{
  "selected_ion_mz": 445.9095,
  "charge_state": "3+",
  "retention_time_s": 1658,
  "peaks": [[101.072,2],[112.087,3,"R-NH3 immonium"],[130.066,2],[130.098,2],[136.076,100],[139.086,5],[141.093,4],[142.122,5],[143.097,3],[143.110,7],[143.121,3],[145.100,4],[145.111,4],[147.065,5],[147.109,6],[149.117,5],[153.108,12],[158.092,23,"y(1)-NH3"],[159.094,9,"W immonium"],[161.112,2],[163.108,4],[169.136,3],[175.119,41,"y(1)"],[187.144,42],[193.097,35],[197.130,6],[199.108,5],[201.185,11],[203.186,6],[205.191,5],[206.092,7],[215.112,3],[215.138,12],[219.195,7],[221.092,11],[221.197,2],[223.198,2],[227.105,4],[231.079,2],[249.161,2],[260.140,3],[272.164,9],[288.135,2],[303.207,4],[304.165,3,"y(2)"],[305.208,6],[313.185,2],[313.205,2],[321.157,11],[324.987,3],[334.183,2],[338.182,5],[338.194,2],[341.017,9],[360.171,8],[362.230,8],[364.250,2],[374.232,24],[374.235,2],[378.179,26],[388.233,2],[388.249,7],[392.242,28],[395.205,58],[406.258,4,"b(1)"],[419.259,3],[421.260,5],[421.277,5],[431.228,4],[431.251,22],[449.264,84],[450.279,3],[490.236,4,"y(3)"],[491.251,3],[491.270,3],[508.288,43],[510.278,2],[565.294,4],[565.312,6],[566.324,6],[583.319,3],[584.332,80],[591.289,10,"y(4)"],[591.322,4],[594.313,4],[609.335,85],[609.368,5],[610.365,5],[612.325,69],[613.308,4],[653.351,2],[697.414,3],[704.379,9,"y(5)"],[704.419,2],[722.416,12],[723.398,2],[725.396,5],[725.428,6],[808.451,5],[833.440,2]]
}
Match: (+304.21)-TPELTWER
Confidence: 90%
Other candidates: none
Modifications: an iTRAQ 8-plex tag on the N-terminus
Calculated mass: 1334.7137 Da
Explained intensity: 9%
Bonds covered: 6 of 7
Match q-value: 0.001

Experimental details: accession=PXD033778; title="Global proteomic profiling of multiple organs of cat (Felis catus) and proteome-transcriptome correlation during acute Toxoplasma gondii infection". The sample was sourced from Felis catus. Experimental condition: time: 7 days post-infection. The enzyme used for digestion was trypsin. Acquisition was done on TripleTOF 5600.